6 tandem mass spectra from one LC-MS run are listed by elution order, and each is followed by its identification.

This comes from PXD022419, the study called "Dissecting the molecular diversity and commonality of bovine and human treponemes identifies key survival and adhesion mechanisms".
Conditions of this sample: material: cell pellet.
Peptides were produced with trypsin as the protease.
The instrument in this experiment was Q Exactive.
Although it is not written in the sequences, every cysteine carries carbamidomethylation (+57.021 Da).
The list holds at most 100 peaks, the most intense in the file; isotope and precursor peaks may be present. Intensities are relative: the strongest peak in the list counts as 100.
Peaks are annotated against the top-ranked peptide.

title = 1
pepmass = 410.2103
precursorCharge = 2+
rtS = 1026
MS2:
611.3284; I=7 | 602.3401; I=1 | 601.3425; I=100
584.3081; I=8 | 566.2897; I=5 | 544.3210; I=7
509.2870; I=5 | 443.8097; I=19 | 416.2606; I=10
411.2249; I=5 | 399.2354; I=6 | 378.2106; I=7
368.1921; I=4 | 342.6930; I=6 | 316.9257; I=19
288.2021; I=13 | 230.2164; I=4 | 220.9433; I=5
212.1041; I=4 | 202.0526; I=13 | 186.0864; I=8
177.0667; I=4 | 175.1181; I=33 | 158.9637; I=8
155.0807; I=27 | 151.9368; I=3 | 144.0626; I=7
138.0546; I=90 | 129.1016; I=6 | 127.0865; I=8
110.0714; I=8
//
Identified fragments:
  155.08 b2-CH4SO
  175.12 y1
  212.10 b3-CH4SO
  288.20 y2
  378.21 precursor-CH4SO++
  399.24 y3-NH3
  416.26 y3
  544.32 y4
  584.31 y5-NH3
  601.34 y5
  602.34 y5 isotope
Candidate sequences:
1. AM[Oxidation]GQQLR - 99%
Formula: C32H58N12O11S

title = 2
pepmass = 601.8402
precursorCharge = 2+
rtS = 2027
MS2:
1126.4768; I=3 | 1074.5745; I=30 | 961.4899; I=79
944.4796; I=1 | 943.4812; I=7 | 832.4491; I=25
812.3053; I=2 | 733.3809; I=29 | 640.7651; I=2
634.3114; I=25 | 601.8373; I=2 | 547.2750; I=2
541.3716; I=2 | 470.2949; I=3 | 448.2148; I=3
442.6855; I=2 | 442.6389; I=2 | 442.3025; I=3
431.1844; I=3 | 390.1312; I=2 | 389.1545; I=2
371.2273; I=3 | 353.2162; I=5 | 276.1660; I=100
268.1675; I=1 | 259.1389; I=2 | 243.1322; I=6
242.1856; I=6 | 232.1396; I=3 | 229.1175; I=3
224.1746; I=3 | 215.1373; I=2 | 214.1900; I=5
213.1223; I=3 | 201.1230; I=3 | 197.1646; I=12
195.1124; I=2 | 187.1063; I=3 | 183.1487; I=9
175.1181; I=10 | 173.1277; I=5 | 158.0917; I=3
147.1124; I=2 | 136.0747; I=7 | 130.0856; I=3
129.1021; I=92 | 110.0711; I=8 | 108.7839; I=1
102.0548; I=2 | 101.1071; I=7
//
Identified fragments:
  101.11 a1
  102.05 immonium E
  158.09 y1-NH3
  175.12 y1
  187.11 VS internal
  201.12 EV-CO internal
  214.19 a2
  215.14 IE-CO internal
  224.17 b2-H2O
  229.12 EV internal
  242.19 b2
  243.13 IE internal
  259.14 y2-NH3
  276.17 y2
  353.22 b3-H2O
  371.23 b3
  431.18 y4-NH3
  442.30 a4
  448.21 y4
  470.29 b4
  601.84 precursor++
  634.31 y6
  733.38 y7
  832.45 y8
  943.48 y9-H2O
  944.48 y9-H2O isotope
  961.49 y9
  1074.57 y10
Candidate sequences:
1. KIEVVSVGDTR - 99%
Formula: C51H91N15O18

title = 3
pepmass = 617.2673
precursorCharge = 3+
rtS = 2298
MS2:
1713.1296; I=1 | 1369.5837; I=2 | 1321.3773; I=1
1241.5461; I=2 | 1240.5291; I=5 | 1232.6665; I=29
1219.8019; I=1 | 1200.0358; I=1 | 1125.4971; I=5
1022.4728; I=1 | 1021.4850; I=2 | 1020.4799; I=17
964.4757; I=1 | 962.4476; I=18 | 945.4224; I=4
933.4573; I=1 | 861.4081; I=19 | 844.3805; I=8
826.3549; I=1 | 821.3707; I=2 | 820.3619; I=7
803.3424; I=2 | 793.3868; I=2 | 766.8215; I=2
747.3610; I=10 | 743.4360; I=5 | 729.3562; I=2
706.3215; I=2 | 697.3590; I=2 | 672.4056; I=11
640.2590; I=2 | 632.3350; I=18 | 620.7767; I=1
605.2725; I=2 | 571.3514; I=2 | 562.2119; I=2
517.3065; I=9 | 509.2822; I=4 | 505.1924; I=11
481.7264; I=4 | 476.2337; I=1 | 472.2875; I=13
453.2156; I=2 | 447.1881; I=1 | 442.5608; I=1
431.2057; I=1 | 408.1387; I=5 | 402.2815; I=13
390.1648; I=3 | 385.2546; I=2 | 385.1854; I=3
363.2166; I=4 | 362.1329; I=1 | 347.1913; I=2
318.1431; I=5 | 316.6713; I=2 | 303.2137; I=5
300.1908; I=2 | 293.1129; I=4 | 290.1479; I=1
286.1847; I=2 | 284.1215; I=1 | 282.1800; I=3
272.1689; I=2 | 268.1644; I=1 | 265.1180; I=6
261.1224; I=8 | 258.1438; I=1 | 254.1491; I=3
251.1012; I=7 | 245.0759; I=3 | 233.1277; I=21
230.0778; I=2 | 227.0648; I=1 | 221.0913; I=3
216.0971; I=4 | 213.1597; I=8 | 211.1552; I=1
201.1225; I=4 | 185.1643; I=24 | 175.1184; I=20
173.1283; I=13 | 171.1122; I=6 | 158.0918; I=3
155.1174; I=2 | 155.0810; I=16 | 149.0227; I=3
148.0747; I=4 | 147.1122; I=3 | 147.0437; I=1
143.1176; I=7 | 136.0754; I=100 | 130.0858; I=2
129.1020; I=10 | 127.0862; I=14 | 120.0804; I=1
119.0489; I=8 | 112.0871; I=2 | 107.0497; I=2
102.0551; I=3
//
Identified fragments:
  102.06 immonium E
  112.09 immonium R-NH3
  127.09 GP-CO internal
  136.08 immonium Y
  155.08 GP internal
  158.09 y1-NH3
  175.12 y1
  216.10 TN internal
  221.09 b2
  227.06 ED-H2O internal
  230.08 ND internal
  233.13 PY-CO internal
  245.08 ED internal
  261.12 PY internal
  265.12 YT internal
  286.18 y2-NH3
  290.15 a3
  293.11 YE internal
  303.21 y2
  316.67 y5++
  318.14 b3
  385.25 y3-NH3
  390.16 PYE internal
  402.28 y3
  408.14 YED internal
  431.21 y7++
  447.19 GPYE internal
  481.73 y8++
  505.19 PYED internal
  517.31 y4
  620.78 y10++
  632.34 y5
  729.36 y6-H2O
  747.36 y6
  766.82 y12++
  844.38 y7-NH3
  861.41 y7
  945.42 y8-NH3
  962.45 y8
  1125.50 y9
  1240.53 y10
  1369.58 y11
Candidate sequences:
1. YGPYEDYTNDDDVKR - 99%
Formula: C80H112N20O31
Probably mixed in: VLSINTEEAEK/2 at m/z 616.82, with y1 147.11, b2 213.16, b3 300.19, y3 347.19, y4 476.23, y5 605.27, y6 706.32, y7 820.36, y9 1020.48

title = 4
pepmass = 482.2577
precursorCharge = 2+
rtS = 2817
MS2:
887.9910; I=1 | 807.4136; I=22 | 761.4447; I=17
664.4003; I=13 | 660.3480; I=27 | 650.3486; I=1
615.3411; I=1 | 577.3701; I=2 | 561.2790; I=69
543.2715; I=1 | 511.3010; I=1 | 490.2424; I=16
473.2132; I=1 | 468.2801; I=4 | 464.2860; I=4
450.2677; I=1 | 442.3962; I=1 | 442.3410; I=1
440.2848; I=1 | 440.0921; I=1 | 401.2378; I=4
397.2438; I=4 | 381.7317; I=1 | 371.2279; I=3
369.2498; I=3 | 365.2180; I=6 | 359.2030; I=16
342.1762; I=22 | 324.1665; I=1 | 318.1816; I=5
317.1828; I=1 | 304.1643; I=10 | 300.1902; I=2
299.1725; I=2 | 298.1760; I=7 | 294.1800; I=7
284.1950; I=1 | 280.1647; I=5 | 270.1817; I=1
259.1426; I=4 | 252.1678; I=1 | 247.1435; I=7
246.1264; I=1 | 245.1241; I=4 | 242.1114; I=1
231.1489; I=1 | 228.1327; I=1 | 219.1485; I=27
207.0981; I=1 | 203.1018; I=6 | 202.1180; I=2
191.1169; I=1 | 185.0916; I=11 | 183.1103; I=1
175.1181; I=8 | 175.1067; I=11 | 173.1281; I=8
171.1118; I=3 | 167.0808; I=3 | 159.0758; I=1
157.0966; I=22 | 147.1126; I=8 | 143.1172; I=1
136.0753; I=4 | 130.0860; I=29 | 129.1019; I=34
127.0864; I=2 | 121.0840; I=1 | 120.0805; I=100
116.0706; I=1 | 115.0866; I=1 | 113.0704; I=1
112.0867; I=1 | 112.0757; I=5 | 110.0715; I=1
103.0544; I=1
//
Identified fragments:
  112.09 immonium R-NH3
  120.08 immonium F
  121.08 immonium F isotope
  129.10 a2
  143.12 VA-CO internal
  157.10 b2
  167.08 PS-H2O internal
  171.11 VA internal
  175.12 y1
  185.09 PS internal
  219.15 VF-CO internal
  245.12 y2-NH3
  246.13 y2-NH3 isotope
  247.14 VF internal
  304.16 b3
  318.18 FVA internal
  342.18 y3-NH3
  359.20 y3
  473.21 y4-NH3
  490.24 y4
  543.27 y5-H2O
  561.28 y5
  660.35 y6
  807.41 y7
Candidate sequences:
1. GVFVAMPSR - 99%
Formula: C43H70N12O11S
Probably mixed in: TTPSIVAFK/2 at m/z 482.28, with y1 147.11, b2 203.10, y2 294.18, y3 365.22, y4 464.29, y5 577.37, y6 664.40

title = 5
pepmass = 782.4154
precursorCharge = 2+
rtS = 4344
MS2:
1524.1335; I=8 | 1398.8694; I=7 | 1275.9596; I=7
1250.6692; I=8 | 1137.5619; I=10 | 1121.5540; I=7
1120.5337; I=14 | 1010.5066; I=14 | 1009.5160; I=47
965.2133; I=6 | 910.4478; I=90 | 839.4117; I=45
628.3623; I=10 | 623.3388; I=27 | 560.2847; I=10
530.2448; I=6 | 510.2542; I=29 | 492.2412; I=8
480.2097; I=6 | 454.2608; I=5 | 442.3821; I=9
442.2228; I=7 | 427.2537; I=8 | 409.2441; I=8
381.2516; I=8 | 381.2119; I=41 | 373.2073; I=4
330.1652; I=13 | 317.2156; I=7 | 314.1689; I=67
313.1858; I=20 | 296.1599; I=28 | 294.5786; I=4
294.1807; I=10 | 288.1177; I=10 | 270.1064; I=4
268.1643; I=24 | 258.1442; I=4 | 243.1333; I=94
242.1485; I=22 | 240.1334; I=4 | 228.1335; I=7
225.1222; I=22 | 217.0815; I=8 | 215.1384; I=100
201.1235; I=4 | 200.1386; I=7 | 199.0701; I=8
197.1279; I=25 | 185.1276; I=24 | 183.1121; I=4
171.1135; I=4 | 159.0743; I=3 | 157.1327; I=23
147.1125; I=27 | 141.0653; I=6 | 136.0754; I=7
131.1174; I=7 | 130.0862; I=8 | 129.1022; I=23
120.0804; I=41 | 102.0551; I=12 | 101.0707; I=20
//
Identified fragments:
  101.07 immonium Q
  102.06 a1
  120.08 immonium F
  129.10 y1-H2O
  130.09 y1-NH3
  141.07 AS-H2O internal
  147.11 y1
  157.13 LA-CO internal
  159.07 AS internal
  171.11 VA internal
  185.13 LA internal
  199.07 SE-H2O internal
  200.14 QV-CO internal
  215.14 a2
  217.08 SE internal
  225.12 b2-H2O
  228.13 QV internal
  240.13 VAS-H2O internal
  242.15 LQ internal
  243.13 b2
  258.14 VAS internal
  270.11 ASE-H2O internal
  288.12 ASE internal
  294.18 y2
  296.16 b3-H2O
  313.19 ALQ internal
  314.17 b3
  330.17 SEI internal
  381.21 y3
  409.24 b4-H2O
  427.25 b4
  492.24 y4-H2O
  510.25 y4
  560.28 y10-H2O++
  623.34 y5
  839.41 y7
  910.45 y8
  1009.52 y9
  1250.67 y11
Candidate sequences:
1. ELALQVASEIESFK - 99%
Formula: C70H114N16O24

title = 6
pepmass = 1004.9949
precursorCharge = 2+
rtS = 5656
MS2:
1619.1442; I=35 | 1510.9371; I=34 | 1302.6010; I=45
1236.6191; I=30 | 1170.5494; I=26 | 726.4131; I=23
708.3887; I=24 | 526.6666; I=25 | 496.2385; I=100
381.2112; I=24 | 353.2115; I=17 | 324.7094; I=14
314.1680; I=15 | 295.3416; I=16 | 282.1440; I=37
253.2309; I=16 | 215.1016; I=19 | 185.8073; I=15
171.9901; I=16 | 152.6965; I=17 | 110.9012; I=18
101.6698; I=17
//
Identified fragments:
  282.14 b3
  314.17 VVD internal
  381.21 b4
  496.24 b5
  708.39 b7
  1170.55 y9
Candidate sequences:
1. [Gln->pyro-Glu]-QAVVDLVMEELEIMHNR - 90%
Formula: C86H141N23O28S2